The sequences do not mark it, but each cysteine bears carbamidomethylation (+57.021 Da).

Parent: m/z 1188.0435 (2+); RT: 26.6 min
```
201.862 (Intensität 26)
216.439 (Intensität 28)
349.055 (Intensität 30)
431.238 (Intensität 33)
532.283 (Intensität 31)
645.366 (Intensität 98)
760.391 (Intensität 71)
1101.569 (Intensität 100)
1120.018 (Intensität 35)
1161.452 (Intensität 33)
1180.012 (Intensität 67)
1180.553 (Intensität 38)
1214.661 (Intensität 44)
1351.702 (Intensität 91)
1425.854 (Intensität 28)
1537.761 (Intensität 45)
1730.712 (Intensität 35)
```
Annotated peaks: {"431.238": "y4", "532.283": "y5", "645.366": "y6", "760.391": "y7", "1101.569": "y10", "1214.661": "y11", "1351.702": "y12", "1537.761": "y14", "1161.452": "b10", "1730.712": "b15"}
Call: NSYNNNMGEHINNIDITAGQR, strong
Error: +0.2 ppm
Intensity explained: 70%
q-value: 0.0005
Residues whose order the peaks leave open: N1-M7, G8-E9, N12-I14, A18-R21

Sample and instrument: Experimental condition: organism: Plasmodium falciparum. Proteins were proteolysed with trypsin. Acquired with HCD fragmentation.